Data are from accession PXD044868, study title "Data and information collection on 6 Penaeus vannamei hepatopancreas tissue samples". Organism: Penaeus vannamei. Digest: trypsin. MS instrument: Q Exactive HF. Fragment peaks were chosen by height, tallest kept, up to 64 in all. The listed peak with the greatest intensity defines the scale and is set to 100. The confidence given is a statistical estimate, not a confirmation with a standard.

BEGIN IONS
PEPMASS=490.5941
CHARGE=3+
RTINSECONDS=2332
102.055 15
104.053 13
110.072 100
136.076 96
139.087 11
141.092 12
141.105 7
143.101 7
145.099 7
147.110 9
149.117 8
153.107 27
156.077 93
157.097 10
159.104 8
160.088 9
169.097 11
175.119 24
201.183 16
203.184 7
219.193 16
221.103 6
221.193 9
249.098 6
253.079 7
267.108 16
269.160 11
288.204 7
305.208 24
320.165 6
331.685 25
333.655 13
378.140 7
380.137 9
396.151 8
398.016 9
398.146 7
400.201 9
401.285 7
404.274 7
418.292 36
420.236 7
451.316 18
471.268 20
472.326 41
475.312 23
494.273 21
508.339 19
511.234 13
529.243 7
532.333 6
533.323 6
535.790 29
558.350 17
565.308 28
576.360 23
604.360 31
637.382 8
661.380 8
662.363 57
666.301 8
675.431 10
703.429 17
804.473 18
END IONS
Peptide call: [iTRAQ8plex]-IGTVEHEMLH (99%)
Elemental formula: C57[13C]7H104N17[15N]O19S
Monoisotopic mass: 1468.7651 Da
Mass error: -3.1 ppm
Matched intensity: 42%
Bonds covered: 9 of 9
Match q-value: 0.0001
Organism: Penaeus vannamei
Precursor neutral mass: 1468.760 Da
Matched peaks: immonium E (102.06); immonium M (104.05); immonium H (110.07); y1 (156.08); y2 (269.16); y5^2+ (333.66); int. EHE-H2O (378.14); int. HEM-H2O (380.14); int. EHE (396.15); int. HEM (398.15); y3 (400.20); b1 (418.29); b6^2+ (471.27); b2 (475.31); y4-H2O (511.23); y4 (529.24); b7^2+ (535.79); b3-H2O (558.35); b3 (576.36); y5 (666.30); b4 (675.43); b5 (804.47)